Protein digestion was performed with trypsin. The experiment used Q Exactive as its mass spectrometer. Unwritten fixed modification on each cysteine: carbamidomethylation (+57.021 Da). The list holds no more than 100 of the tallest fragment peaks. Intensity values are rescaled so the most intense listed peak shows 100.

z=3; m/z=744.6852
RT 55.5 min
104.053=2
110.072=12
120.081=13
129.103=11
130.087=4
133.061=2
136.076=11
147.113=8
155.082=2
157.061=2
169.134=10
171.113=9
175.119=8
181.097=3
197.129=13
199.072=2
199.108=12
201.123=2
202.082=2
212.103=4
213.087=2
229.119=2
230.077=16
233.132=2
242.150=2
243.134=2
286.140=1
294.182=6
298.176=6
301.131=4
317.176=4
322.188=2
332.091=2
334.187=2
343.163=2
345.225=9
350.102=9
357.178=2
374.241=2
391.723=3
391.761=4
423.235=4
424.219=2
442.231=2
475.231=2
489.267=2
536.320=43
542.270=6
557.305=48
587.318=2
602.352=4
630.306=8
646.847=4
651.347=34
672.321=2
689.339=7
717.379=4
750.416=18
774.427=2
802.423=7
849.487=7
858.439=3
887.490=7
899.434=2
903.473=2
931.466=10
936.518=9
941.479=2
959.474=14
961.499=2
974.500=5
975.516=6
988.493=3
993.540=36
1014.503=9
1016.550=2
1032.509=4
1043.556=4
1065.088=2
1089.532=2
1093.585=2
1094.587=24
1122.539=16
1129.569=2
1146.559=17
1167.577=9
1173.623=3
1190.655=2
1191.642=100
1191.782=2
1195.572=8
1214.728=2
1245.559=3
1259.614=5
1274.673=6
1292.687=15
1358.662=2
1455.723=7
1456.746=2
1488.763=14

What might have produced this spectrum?
SDM[+15.9949]IQWPVHYTSVDPDAVR (0.99)

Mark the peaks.
y1 175.12
y3 345.23
y5 557.31
y6 672.32
y8 858.44
y9 959.47
y10 1122.54
y11 1259.61
y11 2+ 630.31
y12 1358.66
y13 1455.72
b3 350.10
y9-H2O 941.48
b3-H2O 332.09
int(DAV) 286.14
int(PVH) 334.19
immonium M 104.05
immonium H 110.07
immonium Y 136.08
Apparently also in the isolation window: VPTPTGSVVDLTFR (2+, m/z 744.91): b2 197.13, b3 298.18, y2 322.19, y3 423.24, y4 536.32, y5 651.35, y6 750.42, y7 849.49, y8 936.52, y9 993.54, y10 1094.59, y11 1191.64, y12 1292.69